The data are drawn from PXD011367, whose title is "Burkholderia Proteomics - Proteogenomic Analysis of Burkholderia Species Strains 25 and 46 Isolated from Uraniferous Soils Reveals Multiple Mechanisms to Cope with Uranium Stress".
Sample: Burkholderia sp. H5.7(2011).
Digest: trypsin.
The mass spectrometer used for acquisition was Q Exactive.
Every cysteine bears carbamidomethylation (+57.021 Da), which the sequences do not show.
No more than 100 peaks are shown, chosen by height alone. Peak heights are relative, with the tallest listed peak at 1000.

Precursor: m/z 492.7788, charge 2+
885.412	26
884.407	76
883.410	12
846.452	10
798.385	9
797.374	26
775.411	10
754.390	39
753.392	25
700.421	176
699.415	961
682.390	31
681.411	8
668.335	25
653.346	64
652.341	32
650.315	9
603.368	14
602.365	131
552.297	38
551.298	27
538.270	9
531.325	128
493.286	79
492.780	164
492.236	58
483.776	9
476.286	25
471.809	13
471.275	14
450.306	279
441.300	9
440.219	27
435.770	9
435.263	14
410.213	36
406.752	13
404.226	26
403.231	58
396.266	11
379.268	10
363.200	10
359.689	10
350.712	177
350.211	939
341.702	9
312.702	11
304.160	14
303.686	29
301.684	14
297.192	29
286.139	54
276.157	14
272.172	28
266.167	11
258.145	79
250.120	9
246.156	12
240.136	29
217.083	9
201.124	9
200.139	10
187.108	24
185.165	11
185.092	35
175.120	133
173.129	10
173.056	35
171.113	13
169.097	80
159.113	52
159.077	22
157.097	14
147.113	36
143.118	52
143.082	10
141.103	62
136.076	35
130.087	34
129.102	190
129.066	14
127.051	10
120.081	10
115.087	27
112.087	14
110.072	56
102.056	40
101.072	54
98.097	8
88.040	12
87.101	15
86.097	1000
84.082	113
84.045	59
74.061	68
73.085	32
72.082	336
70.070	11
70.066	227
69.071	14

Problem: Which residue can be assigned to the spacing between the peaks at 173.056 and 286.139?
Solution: Difference 113.083, in line with leucine or isoleucine (L/I) (residue mass 113.084).

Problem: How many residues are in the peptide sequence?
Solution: 9 amino acid residues.

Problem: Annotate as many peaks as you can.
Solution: 175.120 [y1 +R], 304.160 [y2 +E], 403.231 [y3 +V], 531.325 [y4 +K], 266.167 [y4++], 602.365 [y5 +A], 301.684 [y5++], 699.415 [y6 +P], 350.211 [y6++], 406.752 [y7++ +I], 435.263 [y8++ +G], 173.056 [b2 +DG], 286.139 [b3 +I], 681.411 [y6-H2O], 682.390 [y6-NH3], 341.702 [y6-NH3++], 88.040 [a1], 258.145 [a3], 483.776 [precursor-H2O++], 492.780 [precursor++], 141.103 [PA-CO internal], 143.118 [GI-CO internal], 169.097 [PA internal], 171.113 [GI internal], 200.139 [AK internal], 297.192 [PAK internal], 70.066 [imm. P], 72.082 [imm. V], 84.045 [imm. E-H2O], 84.082 [imm. K-NH3], 86.097 [imm. L/I], 102.056 [imm. E], 112.087 [imm. R-NH3], 73.085 [imm. V M+1], 87.101 [imm. L/I M+1], 350.712 [y6++ M+1], 603.368 [y5 M+1], 700.421 [y6 M+1]

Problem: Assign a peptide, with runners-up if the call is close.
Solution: DGIPAKVER (near certain)

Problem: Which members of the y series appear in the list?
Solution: y1, y2, y3, y4, y5, y6, y7 and y8.

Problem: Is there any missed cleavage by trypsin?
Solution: Yes, 1: after K6.